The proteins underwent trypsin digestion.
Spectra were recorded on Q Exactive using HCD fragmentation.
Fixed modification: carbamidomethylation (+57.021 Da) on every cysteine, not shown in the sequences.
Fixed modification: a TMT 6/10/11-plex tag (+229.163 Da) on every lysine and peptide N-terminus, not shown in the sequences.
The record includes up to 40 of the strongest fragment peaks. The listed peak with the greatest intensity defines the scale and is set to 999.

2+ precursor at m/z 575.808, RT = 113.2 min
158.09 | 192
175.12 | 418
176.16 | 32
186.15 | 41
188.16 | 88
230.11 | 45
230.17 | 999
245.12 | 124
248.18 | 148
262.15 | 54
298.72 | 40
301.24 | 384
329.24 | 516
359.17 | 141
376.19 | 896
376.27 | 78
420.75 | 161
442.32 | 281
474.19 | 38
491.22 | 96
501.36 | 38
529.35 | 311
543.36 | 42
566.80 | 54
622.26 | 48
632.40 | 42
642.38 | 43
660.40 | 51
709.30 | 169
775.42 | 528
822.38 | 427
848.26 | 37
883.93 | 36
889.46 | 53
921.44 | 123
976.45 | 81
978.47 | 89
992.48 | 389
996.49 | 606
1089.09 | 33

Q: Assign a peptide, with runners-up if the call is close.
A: VLSMDNSR - 0.99

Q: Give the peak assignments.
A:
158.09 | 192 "y1-NH3"
175.12 | 418 "y1"
176.16 | 32 "?"
186.15 | 41 "?"
188.16 | 88 "?"
230.11 | 45 "?"
230.17 | 999 "intact tag"
245.12 | 124 "y2-NH3"
248.18 | 148 "?"
262.15 | 54 "y2"
298.72 | 40 "?"
301.24 | 384 "a1"
329.24 | 516 "b1"
359.17 | 141 "y3-NH3"
376.19 | 896 "y3"
376.27 | 78 "?"
420.75 | 161 "?"
442.32 | 281 "b2"
474.19 | 38 "y4-NH3"
491.22 | 96 "y4"
501.36 | 38 "a3"
529.35 | 311 "b3"
543.36 | 42 "?"
566.80 | 54 "precursor-H2O^2"
622.26 | 48 "y5"
632.40 | 42 "a4"
642.38 | 43 "b4-H2O"
660.40 | 51 "b4"
709.30 | 169 "y6"
775.42 | 528 "b5"
822.38 | 427 "y7"
848.26 | 37 "?"
883.93 | 36 "?"
889.46 | 53 "b6"
921.44 | 123 "?"
976.45 | 81 "?"
978.47 | 89 "?"
992.48 | 389 "?"
996.49 | 606 "?"
1089.09 | 33 "?"

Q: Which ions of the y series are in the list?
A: y1, y2, y3, y4, y5, y6 and y7.

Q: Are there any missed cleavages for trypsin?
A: No site was missed.

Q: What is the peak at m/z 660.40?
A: m/z 660.40 = b4; the first 4 residues (VLSM), charge 1+.